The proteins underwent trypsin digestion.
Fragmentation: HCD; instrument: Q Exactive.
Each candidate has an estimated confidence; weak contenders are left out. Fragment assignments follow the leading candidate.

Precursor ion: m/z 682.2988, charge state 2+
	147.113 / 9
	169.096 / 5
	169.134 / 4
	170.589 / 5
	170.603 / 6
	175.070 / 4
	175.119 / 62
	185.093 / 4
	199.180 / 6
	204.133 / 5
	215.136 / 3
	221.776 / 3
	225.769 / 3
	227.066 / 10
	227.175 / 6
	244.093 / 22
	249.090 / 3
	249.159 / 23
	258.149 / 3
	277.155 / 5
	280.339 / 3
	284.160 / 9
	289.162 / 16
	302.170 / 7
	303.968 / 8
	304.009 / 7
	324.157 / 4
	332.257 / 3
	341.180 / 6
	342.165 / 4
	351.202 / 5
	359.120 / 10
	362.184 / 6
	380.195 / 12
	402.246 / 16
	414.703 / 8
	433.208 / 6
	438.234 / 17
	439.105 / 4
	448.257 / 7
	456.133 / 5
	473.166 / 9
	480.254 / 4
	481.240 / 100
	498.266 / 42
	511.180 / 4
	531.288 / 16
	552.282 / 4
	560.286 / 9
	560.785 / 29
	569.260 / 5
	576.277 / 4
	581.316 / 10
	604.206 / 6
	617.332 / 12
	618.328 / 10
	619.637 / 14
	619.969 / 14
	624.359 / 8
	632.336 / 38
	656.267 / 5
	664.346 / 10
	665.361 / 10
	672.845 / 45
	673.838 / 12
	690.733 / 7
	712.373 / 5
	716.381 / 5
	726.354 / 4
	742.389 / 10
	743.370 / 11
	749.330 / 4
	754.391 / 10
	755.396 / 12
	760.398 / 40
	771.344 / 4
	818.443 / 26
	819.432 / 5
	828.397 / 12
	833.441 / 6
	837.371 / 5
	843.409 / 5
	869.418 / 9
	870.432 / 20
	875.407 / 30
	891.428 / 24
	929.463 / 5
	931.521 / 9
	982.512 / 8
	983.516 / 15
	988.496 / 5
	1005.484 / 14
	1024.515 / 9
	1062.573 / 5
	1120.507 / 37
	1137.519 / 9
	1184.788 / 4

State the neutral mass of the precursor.
1362.583 Da [(m/z − 1.00728) × 2].

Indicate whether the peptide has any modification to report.
No reportable modification.

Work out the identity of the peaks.
| m/z | ion |
|---|---|
| 175.12 | y1 |
| 760.40 | y6 |
| 632.34 | y5 |
| 1120.51 | y9 |
| 891.43 | y7 |
| 244.09 | b2 |
| 289.16 | y2 |
| 531.29 | y4 |
| 402.25 | y3 |
| 1005.48 | y8 |
| 743.37 | y6-NH3 |
| 742.39 | y6-H2O |
| 359.12 | b3 |
| 227.07 | b2-NH3 |
| 473.17 | b4 |
| 604.21 | b5 |
| 456.13 | b4-NH3 |

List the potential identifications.
DQDNMQTELNR, probability 99%
Likely interfering peptide: TTVMIGHHQLAR/2 at m/z 682.37, with b3 302.17, y5 624.36, y7 818.44, y8 931.52